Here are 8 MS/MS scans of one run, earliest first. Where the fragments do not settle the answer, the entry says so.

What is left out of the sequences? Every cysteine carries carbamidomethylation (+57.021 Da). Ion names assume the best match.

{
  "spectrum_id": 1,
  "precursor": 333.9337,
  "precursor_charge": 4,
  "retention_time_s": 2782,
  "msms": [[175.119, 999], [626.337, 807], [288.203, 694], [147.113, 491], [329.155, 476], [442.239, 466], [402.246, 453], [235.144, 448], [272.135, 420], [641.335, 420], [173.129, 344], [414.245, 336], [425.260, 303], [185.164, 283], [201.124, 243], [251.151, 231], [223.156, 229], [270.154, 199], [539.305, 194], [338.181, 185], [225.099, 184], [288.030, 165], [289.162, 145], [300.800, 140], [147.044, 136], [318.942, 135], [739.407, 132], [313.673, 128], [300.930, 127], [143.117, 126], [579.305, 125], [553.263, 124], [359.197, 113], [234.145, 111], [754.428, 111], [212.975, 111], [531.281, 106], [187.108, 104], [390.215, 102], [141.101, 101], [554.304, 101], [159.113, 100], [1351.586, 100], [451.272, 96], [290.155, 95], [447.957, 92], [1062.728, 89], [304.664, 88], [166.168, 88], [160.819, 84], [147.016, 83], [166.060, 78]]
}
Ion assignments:
* 175.12 = y1
* 288.20 = y2
* 329.16 = b3
* 442.24 = b4
* 272.14 = b2
* 641.34 = y5
* 414.25 = a4
* 425.26 = y3
* 338.18 = b6-NH3 2+
* 579.31 = b5
* 754.43 = y6
* 390.22 = b7 2+
* 554.30 = y4
* 290.16 = b5 2+
Plausible peptides:
  RN[Deamidated]GLHLSEHIR: 99%
Modifications: deamidation on N2; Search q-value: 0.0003

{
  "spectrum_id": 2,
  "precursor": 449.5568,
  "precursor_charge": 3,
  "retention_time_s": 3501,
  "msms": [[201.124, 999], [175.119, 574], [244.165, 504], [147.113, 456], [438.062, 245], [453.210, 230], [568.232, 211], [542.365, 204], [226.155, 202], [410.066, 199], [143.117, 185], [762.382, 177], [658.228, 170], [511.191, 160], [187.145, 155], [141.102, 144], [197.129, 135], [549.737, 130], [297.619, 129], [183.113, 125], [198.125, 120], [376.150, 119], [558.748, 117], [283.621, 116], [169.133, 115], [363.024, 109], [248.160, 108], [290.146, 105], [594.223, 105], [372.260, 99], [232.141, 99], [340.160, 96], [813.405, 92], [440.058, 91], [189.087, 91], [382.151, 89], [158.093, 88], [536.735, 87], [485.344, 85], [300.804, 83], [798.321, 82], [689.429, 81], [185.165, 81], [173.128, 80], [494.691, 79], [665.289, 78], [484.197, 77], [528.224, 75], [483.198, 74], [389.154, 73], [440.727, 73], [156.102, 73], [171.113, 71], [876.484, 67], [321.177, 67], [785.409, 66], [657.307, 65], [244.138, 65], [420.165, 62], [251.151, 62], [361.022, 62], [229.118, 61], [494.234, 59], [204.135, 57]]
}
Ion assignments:
* 244.17 = y2
* 147.11 = y1
* 542.37 = y5
* 226.16 = y2-H2O
* 658.23 = b5
* 511.19 = b4
* 372.26 = y3
* 382.15 = b3
* 485.34 = y4
* 798.32 = b7-CH4SO
* 689.43 = y6
* 483.20 = a4
Plausible peptides:
  FD[Dehydrated]HEM[Oxidation]FGLKPK: 80%
  FDHE[Dehydrated]M[Oxidation]FGLKPK: 10%
  something unlisted: 10%
The site of the modification is ambiguous.

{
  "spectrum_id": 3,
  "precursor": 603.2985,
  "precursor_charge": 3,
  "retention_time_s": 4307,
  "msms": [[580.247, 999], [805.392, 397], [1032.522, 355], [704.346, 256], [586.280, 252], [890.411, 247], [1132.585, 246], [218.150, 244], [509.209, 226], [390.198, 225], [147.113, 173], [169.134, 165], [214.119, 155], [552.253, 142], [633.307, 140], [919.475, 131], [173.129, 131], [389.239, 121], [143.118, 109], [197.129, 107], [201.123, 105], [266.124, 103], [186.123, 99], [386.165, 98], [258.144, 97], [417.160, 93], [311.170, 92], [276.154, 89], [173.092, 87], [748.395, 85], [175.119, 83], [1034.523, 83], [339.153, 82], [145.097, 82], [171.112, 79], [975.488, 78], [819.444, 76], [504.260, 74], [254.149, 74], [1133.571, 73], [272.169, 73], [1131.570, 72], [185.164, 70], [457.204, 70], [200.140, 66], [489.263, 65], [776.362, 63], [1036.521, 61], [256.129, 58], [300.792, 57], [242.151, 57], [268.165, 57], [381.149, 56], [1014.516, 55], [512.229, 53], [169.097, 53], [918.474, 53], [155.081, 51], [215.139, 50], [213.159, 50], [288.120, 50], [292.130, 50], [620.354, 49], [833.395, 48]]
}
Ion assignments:
* 580.25 = b5
* 805.39 = y7
* 1032.52 = y10
* 704.35 = y6
* 890.41 = b9
* 509.21 = b4
* 147.11 = y1
* 169.13 = internal PV-CO
* 214.12 = internal VGG
* 552.25 = a5
* 633.31 = y5
* 389.24 = y3
* 143.12 = internal GL-CO
* 197.13 = internal PV
* 266.12 = b2
* 258.14 = y2-H2O
* 417.16 = internal TAED
* 311.17 = internal PVGG
* 276.15 = y2
* 173.09 = internal TA
* 339.15 = b6 2+
* 145.10 = internal TA-CO
* 171.11 = internal GL
* 975.49 = y9
* 504.26 = y4
* 254.15 = internal PVG
* 1131.57 = y11
* 776.36 = b7
* 268.17 = internal APV
* 381.15 = b3
* 1014.52 = y10-H2O
* 169.10 = internal AP
* 918.47 = y8
* 155.08 = internal TA-H2O
* 215.14 = internal LT
* 833.40 = b8
Plausible peptides:
  HQDQAPVGGLTAEDIEK: 99%
Modifications: none; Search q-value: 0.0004

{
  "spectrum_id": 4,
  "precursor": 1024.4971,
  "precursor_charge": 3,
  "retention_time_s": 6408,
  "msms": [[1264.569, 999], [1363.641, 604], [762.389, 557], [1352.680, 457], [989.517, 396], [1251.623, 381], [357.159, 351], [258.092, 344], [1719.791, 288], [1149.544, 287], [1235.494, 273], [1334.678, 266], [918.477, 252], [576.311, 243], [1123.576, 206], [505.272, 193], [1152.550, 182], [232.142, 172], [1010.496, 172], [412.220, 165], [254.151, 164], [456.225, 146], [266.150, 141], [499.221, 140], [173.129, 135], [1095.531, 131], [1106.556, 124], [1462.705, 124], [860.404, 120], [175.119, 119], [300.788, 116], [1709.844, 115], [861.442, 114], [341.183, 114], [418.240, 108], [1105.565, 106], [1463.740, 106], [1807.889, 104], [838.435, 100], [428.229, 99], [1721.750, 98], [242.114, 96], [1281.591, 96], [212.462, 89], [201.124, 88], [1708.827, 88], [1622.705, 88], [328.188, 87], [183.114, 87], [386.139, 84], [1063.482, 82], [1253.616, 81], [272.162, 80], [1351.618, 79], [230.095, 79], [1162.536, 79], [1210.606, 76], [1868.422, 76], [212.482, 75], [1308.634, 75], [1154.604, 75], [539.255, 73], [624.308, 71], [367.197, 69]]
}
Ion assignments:
* 1264.57 = y12
* 1363.64 = y13
* 762.39 = y7
* 1352.68 = b13
* 989.52 = y10
* 1251.62 = b12
* 357.16 = internal PCV
* 258.09 = internal PC
* 1719.79 = y16
* 1149.54 = y11
* 1334.68 = b13-H2O
* 918.48 = y9
* 576.31 = y6
* 1123.58 = b11
* 505.27 = y5
* 232.14 = y2
* 1010.50 = b10
* 254.15 = b3-H2O
* 456.23 = internal PCVV
* 173.13 = a2
* 1106.56 = b11-NH3
* 1462.71 = y14
* 860.40 = y16 2+
* 175.12 = y1
* 1709.84 = b16 iso1
* 418.24 = y4
* 1105.57 = b11-H2O
* 1807.89 = b17
* 201.12 = b2
* 1708.83 = b16
* 183.11 = b2-H2O
* 272.16 = b3
* 230.10 = internal PC-CO
Plausible peptides:
  VTAVETQHGSIQTPCVVN[Deamidated]CAGVWASSVGR: 99%
Modifications: deamidation on N18; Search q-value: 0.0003

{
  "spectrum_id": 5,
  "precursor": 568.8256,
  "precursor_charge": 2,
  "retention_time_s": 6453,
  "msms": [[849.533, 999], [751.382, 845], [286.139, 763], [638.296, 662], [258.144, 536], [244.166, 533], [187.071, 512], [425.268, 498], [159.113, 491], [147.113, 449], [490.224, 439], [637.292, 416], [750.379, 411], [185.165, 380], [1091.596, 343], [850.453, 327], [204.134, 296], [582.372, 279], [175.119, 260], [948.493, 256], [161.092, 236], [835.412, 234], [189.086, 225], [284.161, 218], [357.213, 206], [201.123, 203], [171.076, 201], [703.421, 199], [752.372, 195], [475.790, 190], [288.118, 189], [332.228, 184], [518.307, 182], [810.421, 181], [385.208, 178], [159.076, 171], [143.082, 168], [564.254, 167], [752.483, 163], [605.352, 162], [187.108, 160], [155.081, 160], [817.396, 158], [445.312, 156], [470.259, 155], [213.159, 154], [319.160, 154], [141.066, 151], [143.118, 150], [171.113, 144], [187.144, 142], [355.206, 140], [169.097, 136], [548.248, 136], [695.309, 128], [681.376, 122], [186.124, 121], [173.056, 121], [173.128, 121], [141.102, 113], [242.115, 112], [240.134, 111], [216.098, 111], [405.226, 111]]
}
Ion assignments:
* 849.53 = y8
* 187.07 = b2
* 425.27 = y8 2+
* 147.11 = y1
* 582.37 = y5
* 475.79 = y9 2+
* 288.12 = b3
* 332.23 = y3
* 518.31 = internal PGIHI
* 159.08 = a2
* 752.48 = y7
* 445.31 = y4
* 405.23 = internal PGIH
Plausible peptides:
  ADTPGIHIGKK: 95%
Modifications: none; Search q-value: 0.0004

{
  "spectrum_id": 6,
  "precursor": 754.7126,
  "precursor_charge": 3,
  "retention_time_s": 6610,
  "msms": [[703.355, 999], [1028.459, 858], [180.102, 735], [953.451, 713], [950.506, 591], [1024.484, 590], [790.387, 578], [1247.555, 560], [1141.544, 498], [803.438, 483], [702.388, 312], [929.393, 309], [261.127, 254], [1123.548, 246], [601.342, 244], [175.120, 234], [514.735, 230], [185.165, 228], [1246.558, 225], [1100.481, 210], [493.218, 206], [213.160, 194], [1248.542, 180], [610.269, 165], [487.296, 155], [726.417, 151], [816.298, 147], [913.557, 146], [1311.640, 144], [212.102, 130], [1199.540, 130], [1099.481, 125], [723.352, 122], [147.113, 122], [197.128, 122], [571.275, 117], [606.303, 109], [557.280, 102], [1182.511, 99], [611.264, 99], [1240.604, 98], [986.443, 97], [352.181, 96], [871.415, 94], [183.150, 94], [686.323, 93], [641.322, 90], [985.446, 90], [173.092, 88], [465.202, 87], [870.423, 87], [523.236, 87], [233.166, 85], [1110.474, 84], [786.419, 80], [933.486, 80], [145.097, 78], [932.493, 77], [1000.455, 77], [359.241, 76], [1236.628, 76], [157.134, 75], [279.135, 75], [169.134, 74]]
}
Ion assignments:
* 950.51 = y9
* 803.44 = y8
* 702.39 = y7
* 601.34 = y6
* 175.12 = y1
* 185.17 = a2
* 213.16 = b2
* 487.30 = y5
* 1199.54 = b12
* 1182.51 = b12-NH3
* 786.42 = y8-NH3
* 933.49 = y9-NH3
* 932.49 = y9-H2O
* 359.24 = y3
Plausible peptides:
  IVNDNPYGN[Ammonia-loss]GTAIFTTNGAIAR: 10%
  IVN[Ammonia-loss]DNPYGNGTAIFTTNGAIAR: 10%
  IVNDN[Ammonia-loss]PYGNGTAIFTTNGAIAR: 10%
  something unlisted: 70%
The site of the modification is ambiguous.

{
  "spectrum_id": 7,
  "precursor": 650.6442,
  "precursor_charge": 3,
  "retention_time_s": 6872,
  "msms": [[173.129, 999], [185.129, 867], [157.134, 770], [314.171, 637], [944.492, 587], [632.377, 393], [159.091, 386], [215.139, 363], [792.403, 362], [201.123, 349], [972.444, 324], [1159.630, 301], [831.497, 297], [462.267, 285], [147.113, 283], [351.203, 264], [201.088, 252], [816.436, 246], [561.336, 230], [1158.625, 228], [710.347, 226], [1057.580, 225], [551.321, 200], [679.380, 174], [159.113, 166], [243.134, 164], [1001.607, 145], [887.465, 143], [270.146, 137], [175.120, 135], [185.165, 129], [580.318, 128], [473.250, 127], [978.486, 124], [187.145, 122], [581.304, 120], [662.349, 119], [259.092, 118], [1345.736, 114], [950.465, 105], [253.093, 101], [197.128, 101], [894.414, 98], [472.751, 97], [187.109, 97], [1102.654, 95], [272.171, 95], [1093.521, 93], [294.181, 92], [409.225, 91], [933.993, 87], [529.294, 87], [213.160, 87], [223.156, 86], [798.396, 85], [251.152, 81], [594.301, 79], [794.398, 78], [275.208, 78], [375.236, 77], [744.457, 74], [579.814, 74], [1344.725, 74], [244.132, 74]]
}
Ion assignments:
* 632.38 = y6
* 159.09 = Imm-W
* 792.40 = y7
* 972.44 = b9
* 462.27 = y4
* 561.34 = y5
* 710.35 = b7
* 175.12 = y1
* 978.49 = y8
* 581.30 = b6
* 272.17 = y5-H2O 2+
* 1093.52 = y9
* 223.16 = a2
* 251.15 = b2
* 375.24 = y3
Plausible peptides:
  HIGSSVEFDWCAVSSIR: 99%
Modifications: only the fixed ones; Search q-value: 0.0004

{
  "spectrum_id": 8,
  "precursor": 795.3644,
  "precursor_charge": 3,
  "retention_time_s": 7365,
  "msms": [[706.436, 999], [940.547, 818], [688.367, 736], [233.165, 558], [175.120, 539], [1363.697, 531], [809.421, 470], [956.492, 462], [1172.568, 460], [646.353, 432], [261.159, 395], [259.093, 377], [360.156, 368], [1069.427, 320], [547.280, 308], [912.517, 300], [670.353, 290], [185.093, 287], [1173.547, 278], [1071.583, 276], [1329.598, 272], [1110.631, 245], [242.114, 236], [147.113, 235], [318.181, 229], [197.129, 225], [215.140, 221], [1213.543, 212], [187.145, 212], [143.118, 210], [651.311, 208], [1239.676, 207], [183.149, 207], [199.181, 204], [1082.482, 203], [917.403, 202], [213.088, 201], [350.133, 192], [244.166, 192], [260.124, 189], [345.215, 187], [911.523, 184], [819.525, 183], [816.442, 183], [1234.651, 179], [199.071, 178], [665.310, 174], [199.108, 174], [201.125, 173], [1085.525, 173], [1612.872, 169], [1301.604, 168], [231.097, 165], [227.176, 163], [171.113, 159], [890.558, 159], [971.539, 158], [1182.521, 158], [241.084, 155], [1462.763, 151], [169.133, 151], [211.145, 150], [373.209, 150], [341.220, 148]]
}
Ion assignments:
* 175.12 = y1
* 809.42 = y6
* 956.49 = y7
* 1172.57 = y9
* 646.35 = y5
* 360.16 = internal PFD
* 547.28 = y4
* 197.13 = b2
* 651.31 = y10 2+
* 1082.48 = b9
* 917.40 = b8-H2O
* 1085.53 = y8
* 1301.60 = y10
* 169.13 = a2
Plausible peptides:
  VPFDPDYTFESEFYVDEKR with an M+1 precursor: 99%
Modifications: none; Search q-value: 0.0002

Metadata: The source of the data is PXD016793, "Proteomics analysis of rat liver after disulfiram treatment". Sample origin: Rattus norvegicus. Experimental condition: strain: Sprague-Dawley; material: liver; treatment: none (standard diet alone); dose: 0 mg/kg body weight; medium: standard diet; time: 12 weeks. The protein sample was treated with trypsin for digestion. Tandem mass spectra were obtained on Q Exactive by means of HCD fragmentation.